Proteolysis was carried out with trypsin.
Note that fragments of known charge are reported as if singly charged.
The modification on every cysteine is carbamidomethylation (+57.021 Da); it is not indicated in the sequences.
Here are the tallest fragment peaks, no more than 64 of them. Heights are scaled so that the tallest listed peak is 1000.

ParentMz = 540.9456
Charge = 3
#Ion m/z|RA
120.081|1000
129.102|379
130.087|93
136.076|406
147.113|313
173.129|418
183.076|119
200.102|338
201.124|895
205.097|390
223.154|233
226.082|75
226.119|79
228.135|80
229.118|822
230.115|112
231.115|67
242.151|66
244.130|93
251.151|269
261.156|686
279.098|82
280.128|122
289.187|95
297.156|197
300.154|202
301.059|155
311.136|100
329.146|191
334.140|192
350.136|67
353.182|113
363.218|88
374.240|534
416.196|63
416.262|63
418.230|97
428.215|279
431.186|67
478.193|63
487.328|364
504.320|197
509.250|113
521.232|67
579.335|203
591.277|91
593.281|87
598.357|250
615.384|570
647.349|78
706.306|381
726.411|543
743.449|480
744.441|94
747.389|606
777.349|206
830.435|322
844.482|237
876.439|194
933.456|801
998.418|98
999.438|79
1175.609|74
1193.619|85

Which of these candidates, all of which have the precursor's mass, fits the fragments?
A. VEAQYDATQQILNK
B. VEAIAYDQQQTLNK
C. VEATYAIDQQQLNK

The peptide is VEAQYDATQQILNK (A). Matching b and y ions: 14 for A, 6 for B and 5 for C.

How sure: 99%
Labelled peaks: y1-H2O at 129.102, y1-NH3 at 130.087, Y immonium at 136.076, y1 at 147.113, internal AQ at 200.102, a2 at 201.124, internal LN at 228.135, b2 at 229.118, internal TQ at 230.115, internal QI at 242.151, y2-NH3 at 244.130, y2 at 261.156, internal YD at 279.098, b3 at 300.154, internal EAQ-H2O at 311.136, internal EAQ at 329.146, internal YDA at 350.136, y3 at 374.240, b4 at 428.215, internal AQYD at 478.193, y4 at 487.328, b5 at 591.277, y5-NH3 at 598.357, y5 at 615.384, b6 at 706.306, y6-NH3 at 726.411, y6 at 743.449, b7 at 777.349, y7 at 844.482, y10-H2O at 1175.609, y10 at 1193.619